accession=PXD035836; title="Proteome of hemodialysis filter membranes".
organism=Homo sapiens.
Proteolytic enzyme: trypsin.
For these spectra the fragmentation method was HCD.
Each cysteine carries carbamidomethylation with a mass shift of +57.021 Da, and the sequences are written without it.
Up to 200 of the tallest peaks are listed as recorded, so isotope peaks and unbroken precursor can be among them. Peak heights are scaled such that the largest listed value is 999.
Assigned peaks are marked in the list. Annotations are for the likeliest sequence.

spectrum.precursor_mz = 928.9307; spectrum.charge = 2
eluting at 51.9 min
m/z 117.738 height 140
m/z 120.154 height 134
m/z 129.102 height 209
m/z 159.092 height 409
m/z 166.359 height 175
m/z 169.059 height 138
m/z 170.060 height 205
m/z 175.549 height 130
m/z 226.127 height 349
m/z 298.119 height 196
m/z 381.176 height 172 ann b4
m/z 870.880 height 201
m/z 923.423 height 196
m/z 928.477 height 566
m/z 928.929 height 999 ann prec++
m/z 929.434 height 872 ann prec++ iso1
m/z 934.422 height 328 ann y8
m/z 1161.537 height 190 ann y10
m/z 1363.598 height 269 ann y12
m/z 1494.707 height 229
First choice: PPADLSDQVPDTESETR 90%
PTMs: none; Chemical formula: C76H121N21O33; Error: +1.8 ppm; Intensity explained: 46%; Backbone bonds with an ion: 4 of 16; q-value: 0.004; Species: Homo sapiens; Residues whose order the peaks leave open: P1-D4, S6-D7, Q8-V9, P10-R17